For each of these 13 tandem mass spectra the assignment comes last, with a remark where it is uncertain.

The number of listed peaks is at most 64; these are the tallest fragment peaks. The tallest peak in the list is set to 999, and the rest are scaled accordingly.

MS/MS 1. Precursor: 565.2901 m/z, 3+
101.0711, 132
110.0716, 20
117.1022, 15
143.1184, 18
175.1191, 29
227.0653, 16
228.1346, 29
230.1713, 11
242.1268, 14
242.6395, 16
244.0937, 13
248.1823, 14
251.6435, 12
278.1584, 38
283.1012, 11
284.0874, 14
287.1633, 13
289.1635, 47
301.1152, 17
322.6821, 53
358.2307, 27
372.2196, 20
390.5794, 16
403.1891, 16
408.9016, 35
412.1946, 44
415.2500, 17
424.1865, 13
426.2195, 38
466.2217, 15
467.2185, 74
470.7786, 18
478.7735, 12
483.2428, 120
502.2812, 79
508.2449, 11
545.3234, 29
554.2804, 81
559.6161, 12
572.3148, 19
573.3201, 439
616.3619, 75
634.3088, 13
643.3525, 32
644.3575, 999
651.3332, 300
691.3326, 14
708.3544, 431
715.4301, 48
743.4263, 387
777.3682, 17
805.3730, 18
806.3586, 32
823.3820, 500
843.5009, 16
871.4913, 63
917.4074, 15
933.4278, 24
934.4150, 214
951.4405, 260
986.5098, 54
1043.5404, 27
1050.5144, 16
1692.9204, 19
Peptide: [+229.1629]-QGSAAVQN[+0.9840]GPAGHNR, probability 99%
Ions assigned:
ion	m/z
y1 +R	175.12
y2 +N	289.16
y3 +H	426.22
y4 +G	483.24
y4^2	242.13
y5 +A	554.28
y6 +P	651.33
y7 +G	708.35
y8 +N[+0.9840]	823.38
y8^2	412.19
y9 +Q	951.44
y10 +V	1050.51
b1 +[+229.1629]-Q	358.23
b2 +G	415.25
b3 +S	502.28
b4 +A	573.32
b5 +A	644.36
b6 +V	743.43
b7 +Q	871.49
b8 +N[+0.9840]	986.51
b9 +G	1043.54
y4-NH3	466.22
y6-NH3	634.31
y7-NH3	691.33
y8-NH3	806.36
y9-NH3	934.42
a4	545.32
a5	616.36
a6	715.43
prec-NH3^3	559.62
int. VQ	228.13
int. QN[+0.9840]	244.09
int. QN[+0.9840]G	301.12
Imm-Q	101.07
Imm-H	110.07
tag ion	230.17

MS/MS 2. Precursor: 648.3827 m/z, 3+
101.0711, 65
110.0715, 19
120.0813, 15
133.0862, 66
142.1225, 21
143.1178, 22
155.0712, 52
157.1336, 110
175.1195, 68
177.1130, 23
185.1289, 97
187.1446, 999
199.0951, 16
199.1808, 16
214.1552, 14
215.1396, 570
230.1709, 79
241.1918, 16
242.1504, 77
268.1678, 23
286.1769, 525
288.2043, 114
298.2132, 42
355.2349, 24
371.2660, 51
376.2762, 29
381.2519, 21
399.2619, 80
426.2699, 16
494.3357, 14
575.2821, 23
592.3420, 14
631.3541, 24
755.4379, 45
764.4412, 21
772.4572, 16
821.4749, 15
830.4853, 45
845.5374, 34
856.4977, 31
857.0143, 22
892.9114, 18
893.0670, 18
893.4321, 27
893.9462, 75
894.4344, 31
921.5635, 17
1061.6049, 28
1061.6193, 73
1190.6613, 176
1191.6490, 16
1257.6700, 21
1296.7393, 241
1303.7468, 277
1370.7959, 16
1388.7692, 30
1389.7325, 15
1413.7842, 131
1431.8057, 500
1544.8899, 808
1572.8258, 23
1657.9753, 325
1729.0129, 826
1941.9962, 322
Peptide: TLAILQIESEK[+229.1629]AELR, probability 99%
Ions assigned:
ion	m/z
y1 +R	175.12
y2 +L	288.20
y5 +K[+229.1629]AE	845.54
y7 +SE	1061.62
y8 +E	1190.66
y9 +I	1303.75
y10 +Q	1431.81
y11 +L	1544.89
y12 +I	1657.98
y13 +A	1729.01
b2 +TL	215.14
b3 +A	286.18
b4 +I	399.26
y10-H2O	1413.78
y11-NH3^2	764.44
y13-NH3^2	856.50
b3-H2O	268.17
b4-H2O	381.25
b5-H2O	494.34
b12-NH3^2	755.44
a2	187.14
a4	371.27
int. LA-CO	157.13
int. LA	185.13
int. LQ-CO	214.16
int. LQ	242.15
int. LAI	298.21
int. ILQ	355.23
int. AILQ	426.27
Imm-Q	101.07
tag ion	230.17

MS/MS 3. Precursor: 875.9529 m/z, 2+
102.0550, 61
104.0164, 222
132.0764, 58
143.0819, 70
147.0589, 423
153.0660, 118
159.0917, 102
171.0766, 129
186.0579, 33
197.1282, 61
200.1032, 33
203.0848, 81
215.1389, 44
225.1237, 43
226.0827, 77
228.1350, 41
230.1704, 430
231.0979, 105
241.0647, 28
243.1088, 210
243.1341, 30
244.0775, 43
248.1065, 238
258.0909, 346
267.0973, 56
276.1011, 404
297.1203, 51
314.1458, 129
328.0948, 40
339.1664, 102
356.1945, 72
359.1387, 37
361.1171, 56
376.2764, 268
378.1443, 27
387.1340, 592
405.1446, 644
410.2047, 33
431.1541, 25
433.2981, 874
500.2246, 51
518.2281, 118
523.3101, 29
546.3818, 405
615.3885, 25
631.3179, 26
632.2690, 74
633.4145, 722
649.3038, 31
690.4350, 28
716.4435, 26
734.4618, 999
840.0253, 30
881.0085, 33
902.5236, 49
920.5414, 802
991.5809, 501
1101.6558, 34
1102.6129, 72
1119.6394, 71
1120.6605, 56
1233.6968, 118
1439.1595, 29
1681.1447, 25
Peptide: C[+71.0371]TELNQAWTSLGK[+229.1629], probability 99%
Ions assigned:
ion	m/z
y1 +K[+229.1629]	376.28
y2 +G	433.30
y3 +L	546.38
y4 +S	633.41
y5 +T	734.46
y6 +W	920.54
y7 +A	991.58
y8 +Q	1119.64
b2 +C[+71.0371]T	276.10
b3 +E	405.14
b4 +L	518.23
b5 +N	632.27
y6-H2O	902.52
y8-NH3	1102.61
b2-H2O	258.09
b3-H2O	387.13
a1	147.06
a2	248.11
int. QA	200.10
int. EL-CO	215.14
int. EL-H2O	225.12
int. LN	228.14
int. TE	231.10
int. NQ	243.11
int. EL	243.13
int. NQA	314.15
int. LNQ	356.19
int. NQAW	500.22
Imm-E	102.06
Imm-W	159.09
tag ion	230.17

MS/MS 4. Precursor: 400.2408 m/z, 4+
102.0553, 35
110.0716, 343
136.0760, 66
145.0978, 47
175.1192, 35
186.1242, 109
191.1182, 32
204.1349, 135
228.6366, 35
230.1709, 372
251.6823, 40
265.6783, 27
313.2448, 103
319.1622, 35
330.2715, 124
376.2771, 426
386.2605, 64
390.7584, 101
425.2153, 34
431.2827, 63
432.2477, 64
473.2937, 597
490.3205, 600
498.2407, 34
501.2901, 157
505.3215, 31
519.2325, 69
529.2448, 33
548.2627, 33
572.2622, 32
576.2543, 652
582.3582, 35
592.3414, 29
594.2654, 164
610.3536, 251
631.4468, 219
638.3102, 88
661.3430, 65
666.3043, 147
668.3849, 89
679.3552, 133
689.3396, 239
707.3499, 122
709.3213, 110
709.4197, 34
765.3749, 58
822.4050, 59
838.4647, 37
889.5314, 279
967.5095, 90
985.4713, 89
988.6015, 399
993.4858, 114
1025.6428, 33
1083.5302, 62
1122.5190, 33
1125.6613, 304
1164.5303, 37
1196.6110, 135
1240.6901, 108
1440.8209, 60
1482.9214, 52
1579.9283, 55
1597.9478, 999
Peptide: DK[+229.1629]HVEEVRK[+229.1629], probability 99%
Ions assigned:
ion	m/z
y1 +K[+229.1629]	376.28
y3 +VR	631.45
y5 +EE	889.53
y6 +V	988.60
y7 +H	1125.66
y8 +K[+229.1629]	1482.92
b2 +DK[+229.1629]	473.29
b3 +H	610.35
b4 +V	709.42
b5 +E	838.46
b6 +E	967.51
b2-NH3^2	228.64
b3-H2O	592.34
a3	582.36
prec	1597.95
Imm-E	102.06
Imm-H	110.07
tag ion	230.17

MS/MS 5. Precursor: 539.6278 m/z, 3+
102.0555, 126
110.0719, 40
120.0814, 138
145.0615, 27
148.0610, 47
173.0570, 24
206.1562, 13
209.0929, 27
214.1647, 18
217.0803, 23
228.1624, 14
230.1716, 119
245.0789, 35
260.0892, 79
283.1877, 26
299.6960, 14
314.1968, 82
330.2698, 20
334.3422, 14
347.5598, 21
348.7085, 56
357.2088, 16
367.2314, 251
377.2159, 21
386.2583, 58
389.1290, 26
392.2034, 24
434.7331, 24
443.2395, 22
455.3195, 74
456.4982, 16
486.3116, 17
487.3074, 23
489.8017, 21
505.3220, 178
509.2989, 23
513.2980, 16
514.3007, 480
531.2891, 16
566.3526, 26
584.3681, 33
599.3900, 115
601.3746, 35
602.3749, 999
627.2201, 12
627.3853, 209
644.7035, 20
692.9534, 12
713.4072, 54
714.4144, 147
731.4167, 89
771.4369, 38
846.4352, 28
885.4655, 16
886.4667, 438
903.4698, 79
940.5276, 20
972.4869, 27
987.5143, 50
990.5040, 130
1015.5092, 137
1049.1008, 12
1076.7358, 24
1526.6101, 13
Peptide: [+229.1629]-HFISGDEPK[+229.1629]E, probability 99%
Ions assigned:
ion	m/z
y1 +E	148.06
y2 +K[+229.1629]	505.32
y3 +P	602.37
y4 +E	731.42
y6 +GD	903.47
y7 +S	990.50
b1 +[+229.1629]-H	367.23
b2 +F	514.30
b3 +I	627.39
b3^2	314.20
b4 +S	714.41
b5 +G	771.44
b6 +D	886.47
b7 +E	1015.51
y2-H2O	487.31
y3-H2O	584.37
y4-H2O	713.41
y4-H2O^2	357.21
y6-H2O	885.47
y7-H2O	972.49
b4-H2O^2	348.71
b5-H2O^2	377.22
b6-H2O^2	434.73
a2	486.31
a3	599.39
a7	987.51
int. SG	145.06
int. GD	173.06
int. DE	245.08
int. SGD	260.09
int. PK[+229.1629]	455.32
Imm-E	102.06
Imm-H	110.07
Imm-F	120.08
tag ion	230.17

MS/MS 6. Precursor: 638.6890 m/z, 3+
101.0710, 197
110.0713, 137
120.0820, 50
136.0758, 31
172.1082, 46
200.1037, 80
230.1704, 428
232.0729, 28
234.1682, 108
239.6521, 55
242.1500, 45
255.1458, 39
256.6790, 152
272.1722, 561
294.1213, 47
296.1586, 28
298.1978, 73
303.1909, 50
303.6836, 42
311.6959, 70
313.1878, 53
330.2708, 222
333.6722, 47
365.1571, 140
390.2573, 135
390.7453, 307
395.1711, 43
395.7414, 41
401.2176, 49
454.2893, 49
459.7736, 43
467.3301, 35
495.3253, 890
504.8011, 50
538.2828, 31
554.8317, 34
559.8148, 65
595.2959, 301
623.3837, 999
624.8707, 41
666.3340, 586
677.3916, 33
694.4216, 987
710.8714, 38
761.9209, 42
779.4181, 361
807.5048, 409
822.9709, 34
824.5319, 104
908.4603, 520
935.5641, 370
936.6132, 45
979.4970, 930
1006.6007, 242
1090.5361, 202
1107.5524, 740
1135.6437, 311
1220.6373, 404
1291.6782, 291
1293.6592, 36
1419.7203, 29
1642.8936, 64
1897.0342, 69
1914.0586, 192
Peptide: K[+229.1629]HQALQAEIAGHEPR, probability 99%
Ions assigned:
ion	m/z
y2 +PR	272.17
y3 +E	401.22
y5 +GH	595.30
y6 +A	666.33
y6^2	333.67
y7 +I	779.42
y8 +E	908.46
y9 +A	979.50
y10 +Q	1107.55
y11 +L	1220.64
y12 +A	1291.68
b2 +K[+229.1629]H	495.33
b3 +Q	623.38
b4 +A	694.42
b5 +L	807.50
b6 +Q	935.56
b7 +A	1006.60
b8 +E	1135.64
b9^2 +I	624.87
b13	1642.89
y2-NH3	255.15
y10-NH3	1090.54
b2-NH3^2	239.65
b3-H2O^2	303.19
b3-NH3^2	303.68
b4-NH3	677.39
b5-NH3^2	395.74
b6-NH3^2	459.77
b8-NH3^2	559.81
a1	330.27
a2	467.33
prec	1914.06
int. QA-CO	172.11
int. QA	200.10
int. LQ	242.15
int. QAL	313.19
int. AGHE	395.17
Imm-Q	101.07
Imm-H	110.07
tag ion	230.17

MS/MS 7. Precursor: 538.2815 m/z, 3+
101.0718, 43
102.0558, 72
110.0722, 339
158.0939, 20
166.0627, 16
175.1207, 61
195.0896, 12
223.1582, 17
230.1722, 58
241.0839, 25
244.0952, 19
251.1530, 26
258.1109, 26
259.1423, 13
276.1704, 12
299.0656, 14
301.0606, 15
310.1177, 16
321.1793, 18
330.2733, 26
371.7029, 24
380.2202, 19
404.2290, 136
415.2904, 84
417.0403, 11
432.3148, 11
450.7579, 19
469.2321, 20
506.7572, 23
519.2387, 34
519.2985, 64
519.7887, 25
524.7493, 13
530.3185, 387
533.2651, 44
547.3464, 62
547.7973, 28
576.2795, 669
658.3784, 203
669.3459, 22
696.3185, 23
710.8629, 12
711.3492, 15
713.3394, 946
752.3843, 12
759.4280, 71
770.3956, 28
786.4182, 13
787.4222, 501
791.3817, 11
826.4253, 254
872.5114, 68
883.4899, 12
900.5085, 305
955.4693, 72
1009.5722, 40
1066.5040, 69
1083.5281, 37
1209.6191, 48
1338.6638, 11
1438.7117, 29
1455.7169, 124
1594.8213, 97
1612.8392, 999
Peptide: [+229.1629]-KGDQELHGDQTR, probability 70%; else K[+229.1629]GDQELHGDQTR, probability 25%
Localization is not certain.
Ions assigned for the first candidate:
ion	m/z
y1 +R	175.12
y2 +T	276.17
y3 +Q	404.23
y5 +GD	576.28
y6 +H	713.34
y7 +L	826.43
y8 +E	955.47
y9 +Q	1083.53
b2 +[+229.1629]-KG	415.29
b3 +D	530.32
b4 +Q	658.38
b5 +E	787.42
b6 +L	900.51
b6^2	450.76
b8^2 +HG	547.80
b9 +D	1209.62
b10^2 +Q	669.35
y1-NH3	158.09
y2-NH3	259.14
y6-NH3	696.32
y8-H2O^2	469.23
y9-NH3	1066.50
y9-H2O^2	533.27
b4-NH3^2	321.18
b5-NH3	770.40
b11-H2O^2	710.86
b11-NH3^2	711.35
a1	330.27
a5	759.43
a6	872.51
prec	1612.84
int. HG	195.09
int. LH-CO	223.16
int. DQ	244.10
int. LH	251.15
int. QE	258.11
int. HGD	310.12
Imm-Q	101.07
Imm-E	102.06
Imm-H	110.07
tag ion	230.17

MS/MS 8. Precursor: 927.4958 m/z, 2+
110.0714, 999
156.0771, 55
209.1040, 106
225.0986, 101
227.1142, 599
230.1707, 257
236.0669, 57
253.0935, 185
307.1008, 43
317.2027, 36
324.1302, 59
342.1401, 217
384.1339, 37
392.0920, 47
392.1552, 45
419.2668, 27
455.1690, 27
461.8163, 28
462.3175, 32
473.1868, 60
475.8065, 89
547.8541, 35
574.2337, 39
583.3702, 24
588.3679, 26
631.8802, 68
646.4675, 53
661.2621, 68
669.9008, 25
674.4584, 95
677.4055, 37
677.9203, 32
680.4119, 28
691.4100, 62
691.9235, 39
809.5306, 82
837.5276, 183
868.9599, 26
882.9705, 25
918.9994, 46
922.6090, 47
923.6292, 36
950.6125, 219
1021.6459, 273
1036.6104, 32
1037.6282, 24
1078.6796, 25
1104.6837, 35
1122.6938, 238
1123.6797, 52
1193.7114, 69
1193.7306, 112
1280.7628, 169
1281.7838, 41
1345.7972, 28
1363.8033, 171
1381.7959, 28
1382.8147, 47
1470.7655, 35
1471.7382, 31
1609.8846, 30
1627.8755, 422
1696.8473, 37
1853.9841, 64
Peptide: [+229.1629]-SK[+229.1629]YLATASTMDHA, probability 99%
Ions assigned:
ion	m/z
y2 +HA	227.11
y3 +D	342.14
y4 +M	473.19
y5 +T	574.23
y6 +S	661.26
b1 +[+229.1629]-S	317.20
b2 +K[+229.1629]	674.46
b3 +Y	837.53
b4 +L	950.61
b5 +A	1021.65
b6 +T	1122.69
b7 +A	1193.73
b8 +S	1280.76
b9 +T	1381.80
b9^2	691.41
b11 +MD	1627.88
b12^2 +H	882.97
y2-H2O	209.10
y3-H2O	324.13
y4-H2O	455.17
b6-H2O	1104.68
b7-H2O^2	588.37
b8-H2O^2	631.88
b9-H2O	1363.80
b11-H2O	1609.88
a2	646.47
a3	809.53
a4	922.61
prec	1853.98
int. DH-CO	225.10
int. DH	253.09
int. MDH	384.13
Imm-H	110.07
tag ion	230.17

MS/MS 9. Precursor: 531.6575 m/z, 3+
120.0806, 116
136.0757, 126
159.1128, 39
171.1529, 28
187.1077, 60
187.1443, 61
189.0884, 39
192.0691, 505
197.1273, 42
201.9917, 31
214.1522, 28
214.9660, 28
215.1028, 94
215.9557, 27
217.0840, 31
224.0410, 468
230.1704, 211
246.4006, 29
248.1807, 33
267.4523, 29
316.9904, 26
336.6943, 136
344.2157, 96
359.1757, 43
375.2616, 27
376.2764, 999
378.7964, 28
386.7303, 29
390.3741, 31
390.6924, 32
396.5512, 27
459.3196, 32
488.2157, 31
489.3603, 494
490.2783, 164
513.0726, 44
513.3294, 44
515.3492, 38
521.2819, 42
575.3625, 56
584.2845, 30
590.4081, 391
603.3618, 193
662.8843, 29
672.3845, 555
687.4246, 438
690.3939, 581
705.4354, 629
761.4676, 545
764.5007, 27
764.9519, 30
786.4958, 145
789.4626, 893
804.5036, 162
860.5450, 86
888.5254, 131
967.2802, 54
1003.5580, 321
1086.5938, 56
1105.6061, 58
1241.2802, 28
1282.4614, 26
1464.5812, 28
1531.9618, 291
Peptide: RLGYISVVDTLK[+229.1629], probability 99%
Ions assigned:
ion	m/z
y1 +K[+229.1629]	376.28
y2 +L	489.36
y3 +T	590.41
y4 +D	705.44
y5 +V	804.50
b4	490.28
b5 +I	603.36
b6 +S	690.39
b7 +V	789.46
b8 +V	888.53
b9 +D	1003.56
y4-H2O	687.42
y4-H2O^2	344.22
y5-H2O	786.50
b6-H2O	672.38
b6-H2O^2	336.69
b10-H2O	1086.59
a5	575.36
a7	761.47
int. SV-CO	159.11
int. SV	187.11
int. DT-CO	189.09
int. VD	215.10
int. DT	217.08
Imm-Y	136.08
tag ion	230.17

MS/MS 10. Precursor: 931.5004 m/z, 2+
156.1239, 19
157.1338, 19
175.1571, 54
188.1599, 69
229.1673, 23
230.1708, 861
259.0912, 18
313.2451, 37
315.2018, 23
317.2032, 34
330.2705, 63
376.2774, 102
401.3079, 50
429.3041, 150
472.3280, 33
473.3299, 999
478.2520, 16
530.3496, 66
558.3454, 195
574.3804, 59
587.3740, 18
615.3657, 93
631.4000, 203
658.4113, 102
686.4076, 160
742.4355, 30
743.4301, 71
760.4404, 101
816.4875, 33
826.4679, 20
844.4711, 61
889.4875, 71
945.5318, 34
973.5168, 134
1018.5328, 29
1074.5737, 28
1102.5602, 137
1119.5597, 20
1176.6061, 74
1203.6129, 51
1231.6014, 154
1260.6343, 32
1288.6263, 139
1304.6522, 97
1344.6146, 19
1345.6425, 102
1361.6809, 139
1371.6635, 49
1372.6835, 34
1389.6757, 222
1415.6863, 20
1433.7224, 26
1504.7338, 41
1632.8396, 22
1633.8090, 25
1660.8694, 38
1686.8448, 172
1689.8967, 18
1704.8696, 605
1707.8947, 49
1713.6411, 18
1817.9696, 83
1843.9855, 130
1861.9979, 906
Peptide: K[+229.1629]AEGAGTEEEGTPK[+229.1629], probability 99%
Ions assigned:
ion	m/z
y1 +K[+229.1629]	376.28
y2 +P	473.33
y3 +T	574.38
y4 +G	631.40
y5 +E	760.44
y6 +E	889.49
y7 +E	1018.53
y8 +T	1119.56
y9 +G	1176.61
y11 +GA	1304.65
y12 +E	1433.72
y13 +A	1504.73
b2 +K[+229.1629]A	429.30
b3 +E	558.35
b4 +G	615.37
b5 +A	686.41
b6 +G	743.43
b7 +T	844.47
b8 +E	973.52
b9 +E	1102.56
b10 +E	1231.60
b11 +G	1288.63
b12 +T	1389.68
y5-H2O	742.44
y12-H2O	1415.69
b7-H2O	826.47
b8-H2O^2	478.25
b12-H2O	1371.66
a1	330.27
a2	401.31
a3	530.35
a4	587.37
a5	658.41
a9	1074.57
a10	1203.61
a11	1260.63
a12	1361.68
prec	1862.00
int. EE	259.09
tag ion	230.17

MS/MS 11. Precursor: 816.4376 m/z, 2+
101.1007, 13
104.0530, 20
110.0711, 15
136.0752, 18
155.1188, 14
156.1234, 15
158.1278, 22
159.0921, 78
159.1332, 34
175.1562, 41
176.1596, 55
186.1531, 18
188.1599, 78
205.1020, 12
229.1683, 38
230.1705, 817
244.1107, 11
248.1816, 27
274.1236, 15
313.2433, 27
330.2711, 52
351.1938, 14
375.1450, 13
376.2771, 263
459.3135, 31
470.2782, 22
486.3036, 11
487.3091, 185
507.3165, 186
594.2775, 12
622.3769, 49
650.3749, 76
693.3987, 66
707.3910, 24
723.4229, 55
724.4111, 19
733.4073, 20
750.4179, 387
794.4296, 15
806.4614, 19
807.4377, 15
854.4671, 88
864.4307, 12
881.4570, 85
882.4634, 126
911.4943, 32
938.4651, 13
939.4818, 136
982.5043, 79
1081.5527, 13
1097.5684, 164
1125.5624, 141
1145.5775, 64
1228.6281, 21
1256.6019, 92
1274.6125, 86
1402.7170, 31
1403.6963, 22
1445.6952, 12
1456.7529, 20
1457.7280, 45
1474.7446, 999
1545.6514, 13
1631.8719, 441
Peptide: K[+229.1629]EYTMGWMK[+229.1629], probability 65%; else [+229.1629]-KEYTMGWMK[+229.1629], probability 30%
Localization is not certain.
Ions assigned for the first candidate:
ion	m/z
y1 +K[+229.1629]	376.28
y2 +M	507.32
y3 +W	693.40
y4 +G	750.42
y5 +M	881.46
y6 +T	982.50
y7 +Y	1145.58
y8 +E	1274.61
b2 +K[+229.1629]E	487.31
b3 +Y	650.37
b5 +TM	882.46
b6 +G	939.48
b7 +W	1125.56
b8 +M	1256.60
y5-NH3	864.43
b2-NH3	470.28
b4-H2O	733.41
a1	330.27
a2	459.31
a3	622.38
a5	854.47
a7	1097.57
prec-H2O^2	807.44
prec	1631.87
int. GW	244.11
Imm-M	104.05
Imm-Y	136.08
Imm-W	159.09
tag ion	230.17

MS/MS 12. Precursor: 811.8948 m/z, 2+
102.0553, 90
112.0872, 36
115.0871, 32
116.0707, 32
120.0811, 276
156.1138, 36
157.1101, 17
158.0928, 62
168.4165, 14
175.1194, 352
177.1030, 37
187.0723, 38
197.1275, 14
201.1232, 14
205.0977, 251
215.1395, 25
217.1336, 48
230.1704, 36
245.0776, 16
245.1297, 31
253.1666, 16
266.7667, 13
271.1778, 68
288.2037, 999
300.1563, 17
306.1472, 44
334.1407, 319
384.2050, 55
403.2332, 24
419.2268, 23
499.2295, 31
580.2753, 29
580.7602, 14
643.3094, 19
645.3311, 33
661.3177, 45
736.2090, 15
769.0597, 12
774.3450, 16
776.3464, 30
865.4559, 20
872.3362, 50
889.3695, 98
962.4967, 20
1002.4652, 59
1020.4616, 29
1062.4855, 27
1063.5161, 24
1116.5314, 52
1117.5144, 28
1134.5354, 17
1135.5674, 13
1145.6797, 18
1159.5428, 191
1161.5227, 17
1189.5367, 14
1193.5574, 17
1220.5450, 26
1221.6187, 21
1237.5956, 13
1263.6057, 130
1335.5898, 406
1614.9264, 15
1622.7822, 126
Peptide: FGEIPFRDEEDLR, probability 99%
Ions assigned:
ion	m/z
y1 +R	175.12
y2 +L	288.20
y3 +D	403.23
y5 +EE	661.32
y6 +D	776.35
y10^2	645.33
b2 +FG	205.10
b3 +E	334.14
b11	1335.59
y1-H2O	157.11
y1-NH3	158.09
y2-NH3	271.18
y5-H2O	643.31
y8-NH3	1062.49
y9-NH3	1159.54
y9-NH3^2	580.28
a2	177.10
a3	306.15
prec	1622.78
int. GE	187.07
int. PF-CO	217.13
int. DE	245.08
int. PF	245.13
int. GEI	300.16
int. PFRDEE	774.35
Imm-E	102.06
Imm-R-NH3	112.09
Imm-F	120.08

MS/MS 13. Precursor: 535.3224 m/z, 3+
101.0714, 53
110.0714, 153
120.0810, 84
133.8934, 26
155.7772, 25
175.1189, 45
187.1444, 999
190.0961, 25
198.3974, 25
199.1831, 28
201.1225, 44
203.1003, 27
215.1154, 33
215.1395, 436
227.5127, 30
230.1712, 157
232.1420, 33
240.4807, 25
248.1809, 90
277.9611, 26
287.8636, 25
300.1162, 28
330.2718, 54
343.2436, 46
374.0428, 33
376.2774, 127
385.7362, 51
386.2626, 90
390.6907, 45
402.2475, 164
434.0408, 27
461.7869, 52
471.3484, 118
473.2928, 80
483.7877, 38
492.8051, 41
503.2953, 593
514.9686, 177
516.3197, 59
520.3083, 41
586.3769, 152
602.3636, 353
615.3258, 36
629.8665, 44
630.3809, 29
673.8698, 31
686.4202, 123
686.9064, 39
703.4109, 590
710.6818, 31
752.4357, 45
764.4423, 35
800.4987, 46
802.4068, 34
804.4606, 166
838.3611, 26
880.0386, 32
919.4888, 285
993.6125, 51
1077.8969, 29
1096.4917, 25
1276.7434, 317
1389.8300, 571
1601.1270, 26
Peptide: TLLK[+229.1629]DTTVTGLGR, probability 99%
Ions assigned:
ion	m/z
y1 +R	175.12
y2 +G	232.14
y4 +GL	402.25
y5 +T	503.30
y6 +V	602.36
y7 +T	703.41
y8 +T	804.46
y9 +D	919.49
y10 +K[+229.1629]	1276.74
y11 +L	1389.83
b2 +TL	215.14
b4^2 +LK[+229.1629]	343.24
b10^2	630.38
y2-NH3	215.12
y10-H2O^2	629.87
y11-H2O^2	686.42
b7-H2O^2	492.81
a2	187.14
int. TV	201.12
int. LK[+229.1629]	471.35
int. K[+229.1629]D	473.29
int. LK[+229.1629]D	586.38
tag ion	230.17

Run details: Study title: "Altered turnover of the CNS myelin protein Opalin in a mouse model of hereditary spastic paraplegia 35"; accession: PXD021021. Source species: Mus musculus. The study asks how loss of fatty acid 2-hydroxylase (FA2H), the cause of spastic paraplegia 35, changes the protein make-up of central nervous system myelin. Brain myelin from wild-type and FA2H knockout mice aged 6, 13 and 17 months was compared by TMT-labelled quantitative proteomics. Myelin purified from brain by sucrose gradient; acetone precipitation, DTT reduction, acrylamide alkylation, trypsin digestion, TMTsixplex labelling, OFFGEL fractionation (12 fractions), StageTip desalting; Easy-nLC C18 60 min gradient, Orbitrap Velos HCD top10. Cleaved with trypsin. Note that the instrument was LTQ Orbitrap Velos. The software merged each recognised isotope cluster into one peak at charge 1.